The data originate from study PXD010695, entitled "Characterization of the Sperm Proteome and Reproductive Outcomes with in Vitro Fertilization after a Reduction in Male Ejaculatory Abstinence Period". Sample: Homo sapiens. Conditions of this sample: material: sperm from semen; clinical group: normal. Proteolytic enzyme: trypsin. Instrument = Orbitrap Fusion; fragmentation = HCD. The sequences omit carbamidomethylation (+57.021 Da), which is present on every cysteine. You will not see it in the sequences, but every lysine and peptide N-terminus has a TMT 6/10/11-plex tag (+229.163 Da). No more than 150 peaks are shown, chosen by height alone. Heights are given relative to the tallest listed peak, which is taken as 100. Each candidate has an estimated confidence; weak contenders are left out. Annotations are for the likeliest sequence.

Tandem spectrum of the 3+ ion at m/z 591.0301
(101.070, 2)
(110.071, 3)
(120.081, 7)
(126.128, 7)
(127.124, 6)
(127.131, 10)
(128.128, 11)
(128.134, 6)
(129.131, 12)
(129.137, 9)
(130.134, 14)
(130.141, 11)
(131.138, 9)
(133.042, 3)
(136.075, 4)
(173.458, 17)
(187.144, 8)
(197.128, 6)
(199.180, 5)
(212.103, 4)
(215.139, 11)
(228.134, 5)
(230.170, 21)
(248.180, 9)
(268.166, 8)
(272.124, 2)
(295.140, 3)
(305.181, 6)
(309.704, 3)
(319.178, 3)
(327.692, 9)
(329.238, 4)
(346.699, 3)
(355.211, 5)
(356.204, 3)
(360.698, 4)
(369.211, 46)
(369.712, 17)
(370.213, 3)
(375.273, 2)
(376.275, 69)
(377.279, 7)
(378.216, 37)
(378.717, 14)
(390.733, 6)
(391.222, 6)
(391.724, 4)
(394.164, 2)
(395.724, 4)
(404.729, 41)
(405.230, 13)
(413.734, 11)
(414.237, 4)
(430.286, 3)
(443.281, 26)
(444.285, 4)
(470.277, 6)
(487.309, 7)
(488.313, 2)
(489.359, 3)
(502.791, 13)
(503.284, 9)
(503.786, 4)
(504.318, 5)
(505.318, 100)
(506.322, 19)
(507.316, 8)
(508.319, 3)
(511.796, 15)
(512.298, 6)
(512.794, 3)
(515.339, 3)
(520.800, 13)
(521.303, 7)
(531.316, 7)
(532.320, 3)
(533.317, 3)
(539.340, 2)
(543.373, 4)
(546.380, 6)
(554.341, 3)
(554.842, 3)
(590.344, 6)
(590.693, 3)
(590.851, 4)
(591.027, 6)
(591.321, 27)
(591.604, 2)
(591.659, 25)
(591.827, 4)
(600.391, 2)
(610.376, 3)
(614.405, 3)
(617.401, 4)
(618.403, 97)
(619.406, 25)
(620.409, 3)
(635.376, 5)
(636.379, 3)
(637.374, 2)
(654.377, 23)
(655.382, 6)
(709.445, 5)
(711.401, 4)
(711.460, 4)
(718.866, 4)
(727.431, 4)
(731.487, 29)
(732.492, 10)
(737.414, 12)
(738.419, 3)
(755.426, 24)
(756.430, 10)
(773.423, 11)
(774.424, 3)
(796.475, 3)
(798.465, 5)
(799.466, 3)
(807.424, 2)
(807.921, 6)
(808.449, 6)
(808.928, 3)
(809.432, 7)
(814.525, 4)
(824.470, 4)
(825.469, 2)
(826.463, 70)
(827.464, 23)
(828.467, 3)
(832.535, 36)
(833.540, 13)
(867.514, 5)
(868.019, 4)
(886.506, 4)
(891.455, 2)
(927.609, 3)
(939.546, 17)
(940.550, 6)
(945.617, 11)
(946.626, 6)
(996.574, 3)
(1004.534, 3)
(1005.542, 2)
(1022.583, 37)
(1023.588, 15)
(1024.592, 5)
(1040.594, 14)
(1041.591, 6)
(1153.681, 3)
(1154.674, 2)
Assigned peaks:
126.128 reporter
127.124 reporter
127.131 reporter
128.128 reporter
128.134 reporter
129.131 reporter
129.137 reporter
130.134 reporter
130.141 reporter
131.138 reporter
187.144 int LT-CO
197.128 int LT-H2O
212.103 int NP
215.139 int LT
230.170 tag ion
309.704 y3(2+)
329.238 b1
376.275 y1
377.279 y1 13C
443.281 b2
444.285 b2 13C
487.309 y2-H2O
488.313 y2-H2O 13C
505.318 y2
506.322 y2 13C
591.027 p(3+)
600.391 y3-H2O
618.403 y3
619.406 y3 13C
620.409 y3 13C2
654.377 b4
655.382 b4 13C
727.431 a5
731.487 y4
732.492 y4 13C
737.414 b5-H2O
738.419 b5-H2O 13C
755.426 b5
756.430 b5 13C
798.465 a6
799.466 a6 13C
808.449 b6-H2O
809.432 b6-NH3
814.525 y5-H2O
826.463 b6
827.464 b6 13C
828.467 b6 13C2
832.535 y5
833.540 y5 13C
927.609 y6-H2O
939.546 b7
940.550 b7 13C
945.617 y6
946.626 y6 13C
1022.583 b8-H2O
1023.588 b8-H2O 13C
1024.592 b8-H2O 13C2
1040.594 b8
1041.591 b8 13C
1153.681 b9
Potential peptides: {"VNPNTALTLLEK": 0.99}
PTMs: only the fixed ones; Chemical formula: C74[13C]8H141N17[15N]2O23; Theoretical neutral mass: 1770.0657 Da; Matched intensity: 60%; Bonds covered: 10 of 11; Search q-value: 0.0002; Precursor neutral mass: 1770.068 Da